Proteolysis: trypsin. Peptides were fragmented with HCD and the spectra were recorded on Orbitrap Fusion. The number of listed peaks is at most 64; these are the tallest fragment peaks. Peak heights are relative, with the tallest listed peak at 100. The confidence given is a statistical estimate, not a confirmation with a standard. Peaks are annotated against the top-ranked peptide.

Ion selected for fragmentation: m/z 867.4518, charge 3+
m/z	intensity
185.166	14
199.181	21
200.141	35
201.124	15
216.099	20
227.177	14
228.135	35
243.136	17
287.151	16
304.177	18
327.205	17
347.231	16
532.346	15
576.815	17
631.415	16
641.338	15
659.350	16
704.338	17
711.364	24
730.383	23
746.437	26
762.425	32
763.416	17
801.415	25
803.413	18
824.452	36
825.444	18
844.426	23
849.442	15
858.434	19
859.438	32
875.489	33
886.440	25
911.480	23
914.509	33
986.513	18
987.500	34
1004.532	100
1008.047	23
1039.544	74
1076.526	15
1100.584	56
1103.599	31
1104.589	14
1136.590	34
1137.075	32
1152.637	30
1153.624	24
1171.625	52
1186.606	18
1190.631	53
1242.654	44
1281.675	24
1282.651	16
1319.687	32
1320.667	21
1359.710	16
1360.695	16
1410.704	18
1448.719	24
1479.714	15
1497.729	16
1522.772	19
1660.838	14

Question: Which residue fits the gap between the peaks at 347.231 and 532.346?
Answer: It works out to 185.115, which fits lysine (K) with carbamidomethylation (residue mass 185.116).

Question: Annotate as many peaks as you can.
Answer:
* 347.231 = y3 +SLK
* 532.346 = y4 +K(cam)
* 631.415 = y5 +V
* 746.437 = y6 +D
* 875.489 = y7 +E
* 1004.532 = y8 +E
* 1103.599 = y9 +V
* 1190.631 = y10 +S
* 1319.687 = y11 +E
* 1448.719 = y12 +E
* 304.177 = b2 +FR
* 711.364 = b5 +PFY
* 824.452 = b6 +L
* 911.480 = b7 +S
* 1039.544 = b8 +Q
* 1152.637 = b9 +L
* 576.815 = b9^2
* 1281.675 = b10 +E
* 641.338 = b10^2
* 1410.704 = b11 +E
* 1497.729 = b12 +S
* 986.513 = y8-18
* 987.500 = y8-17
* 287.151 = b2-17
* 1479.714 = b12-18
* 201.124 = int LS
* 216.099 = int SQ
* 243.136 = int LE

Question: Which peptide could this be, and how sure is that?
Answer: FRPFYLSQLEESVEEDVK(cam)SLK
Probability: 90%
Other candidates: none in contention

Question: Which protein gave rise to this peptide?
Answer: Receptor-interacting serine/threonine-protein kinase 1 (RIPK1, Q13546), residues 285 to 305.

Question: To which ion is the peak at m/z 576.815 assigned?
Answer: The annotation at m/z 576.815 is b9^2, which stands for the first 9 residues (FRPFYLSQL), charge 2+.

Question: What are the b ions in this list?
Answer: b2, b5, b6, b7, b8, b9, b10, b11 and b12.

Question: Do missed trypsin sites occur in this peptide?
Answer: Count: 0.